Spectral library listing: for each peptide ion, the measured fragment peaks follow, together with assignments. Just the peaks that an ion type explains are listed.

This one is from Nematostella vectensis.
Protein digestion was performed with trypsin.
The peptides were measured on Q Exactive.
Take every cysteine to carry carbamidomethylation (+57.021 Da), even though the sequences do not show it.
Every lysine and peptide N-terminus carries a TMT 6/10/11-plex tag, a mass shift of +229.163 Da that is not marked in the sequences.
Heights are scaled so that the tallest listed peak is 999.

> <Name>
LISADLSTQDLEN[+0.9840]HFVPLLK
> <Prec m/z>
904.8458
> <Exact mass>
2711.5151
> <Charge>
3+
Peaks
mz = 101.071 i = 26 ann = imm Q
mz = 102.055 i = 11 ann = imm E
mz = 110.071 i = 575 ann = imm H
mz = 111.073 i = 24 ann = imm H isotope
mz = 120.081 i = 26 ann = imm F
mz = 183.148 i = 17 ann = int PL-CO
mz = 197.128 i = 12 ann = int VP
mz = 201.123 i = 24 ann = int IS
mz = 211.143 i = 21 ann = int PL
mz = 225.097 i = 67 ann = int N[+0.9840]H-CO
mz = 229.118 i = 21 ann = int DL
mz = 230.169 i = 236 ann = intact tag
mz = 244.092 i = 35 ann = int QD
mz = 253.092 i = 52 ann = int N[+0.9840]H
mz = 257.139 i = 27 ann = int HF-CO
mz = 274.102 i = 12 ann = int SAD
mz = 285.133 i = 60 ann = int HF
mz = 315.258 i = 54 ann = a1
mz = 343.253 i = 140 ann = b1
mz = 345.139 i = 40 ann = int TQD
mz = 358.159 i = 16 ann = int DLE
mz = 364.125 i = 10 ann = int EN[+0.9840]H-H2O
mz = 376.274 i = 249 ann = y1
mz = 382.132 i = 20 ann = int EN[+0.9840]H
mz = 384.201 i = 31 ann = int HFV
mz = 400.160 i = 54 ann = int N[+0.9840]HF
mz = 428.342 i = 15 ann = a2
mz = 432.171 i = 26 ann = int STQD
mz = 456.337 i = 110 ann = b2
mz = 489.358 i = 133 ann = y2
mz = 495.218 i = 13 ann = int LEN[+0.9840]H
mz = 499.228 i = 19 ann = int N[+0.9840]HFV
mz = 529.203 i = 18 ann = int EN[+0.9840]HF
mz = 541.848 i = 12 ann = y7++
mz = 602.441 i = 50 ann = y3
mz = 614.405 i = 37 ann = b4
mz = 681.487 i = 11 ann = y4-H2O
mz = 699.494 i = 999 ann = y4
mz = 701.438 i = 11 ann = a5
mz = 729.431 i = 230 ann = b5
mz = 798.561 i = 242 ann = y5
mz = 814.519 i = 11 ann = a6
mz = 842.515 i = 141 ann = b6
mz = 911.533 i = 25 ann = b7-H2O
mz = 929.547 i = 116 ann = b7
mz = 945.629 i = 106 ann = y6
mz = 1012.584 i = 53 ann = b8-H2O
mz = 1030.594 i = 35 ann = b8
mz = 1082.691 i = 30 ann = y7
mz = 1140.638 i = 13 ann = b9-H2O
mz = 1158.653 i = 30 ann = b9
mz = 1197.711 i = 15 ann = y8
mz = 1255.672 i = 13 ann = b10-H2O
mz = 1273.679 i = 135 ann = b10
mz = 1326.755 i = 16 ann = y9
mz = 1386.760 i = 41 ann = b11
mz = 1439.842 i = 11 ann = y10
mz = 1515.805 i = 41 ann = b12
mz = 1612.820 i = 10 ann = b13-H2O
mz = 1630.832 i = 143 ann = b13
mz = 1739.896 i = 101 ann = a14
mz = 1749.875 i = 15 ann = b14-H2O
mz = 1767.888 i = 158 ann = b14
mz = 1886.963 i = 74 ann = a15
mz = 1896.951 i = 11 ann = b15-H2O
mz = 1914.957 i = 65 ann = b15
mz = 1986.032 i = 16 ann = a16
mz = 2014.023 i = 48 ann = b16
Certainty: 99%

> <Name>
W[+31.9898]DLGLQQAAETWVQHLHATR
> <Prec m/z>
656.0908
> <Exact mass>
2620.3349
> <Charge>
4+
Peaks
mz = 101.071 i = 323 ann = imm Q
mz = 102.055 i = 51 ann = imm E
mz = 110.071 i = 163 ann = imm H
mz = 112.087 i = 22 ann = imm R-NH3
mz = 115.086 i = 21 ann = int AA-CO
mz = 143.081 i = 42 ann = int AA
mz = 143.117 i = 40 ann = int LG-CO
mz = 159.091 i = 149 ann = imm W
mz = 171.112 i = 23 ann = int LG
mz = 175.118 i = 119 ann = y1
mz = 200.102 i = 40 ann = int QA
mz = 201.086 i = 82 ann = int AE
mz = 209.102 i = 20 ann = int HA
mz = 223.153 i = 18 ann = int HL-CO
mz = 230.169 i = 123 ann = intact tag
mz = 242.148 i = 42 ann = int LQ
mz = 251.149 i = 26 ann = int HL
mz = 257.123 i = 72 ann = int QQ
mz = 258.158 i = 21 ann = y2-H2O
mz = 260.138 i = 56 ann = int TW-CO
mz = 271.139 i = 20 ann = int QAA
mz = 276.165 i = 62 ann = y2
mz = 286.153 i = 21 ann = int WV
mz = 288.133 i = 82 ann = int TW
mz = 302.132 i = 61 ann = int AET
mz = 347.202 i = 136 ann = y3
mz = 431.736 i = 19 ann = y7++
mz = 448.237 i = 24 ann = b1
mz = 467.233 i = 18 ann = y4-NH3
mz = 484.260 i = 213 ann = y4
mz = 544.279 i = 26 ann = y19++++
mz = 563.263 i = 285 ann = b2
mz = 565.791 i = 24 ann = y9-NH3++
mz = 597.345 i = 174 ann = y5
mz = 648.350 i = 20 ann = a3
mz = 676.345 i = 152 ann = b3
mz = 705.371 i = 28 ann = a4
mz = 733.368 i = 999 ann = b4
mz = 818.456 i = 120 ann = a5
mz = 844.451 i = 50 ann = y7-H2O
mz = 845.436 i = 44 ann = y7-NH3
mz = 846.451 i = 325 ann = b5
mz = 862.459 i = 224 ann = y7
mz = 946.509 i = 19 ann = a6
mz = 961.527 i = 213 ann = y8
mz = 974.507 i = 115 ann = b6
mz = 1147.607 i = 121 ann = y9
mz = 1248.652 i = 171 ann = y10
mz = 1359.684 i = 24 ann = y11-H2O
mz = 1377.696 i = 23 ann = y11
mz = 1448.731 i = 67 ann = y12
mz = 1519.768 i = 58 ann = y13
mz = 1629.811 i = 23 ann = y14-H2O
Certainty: 90%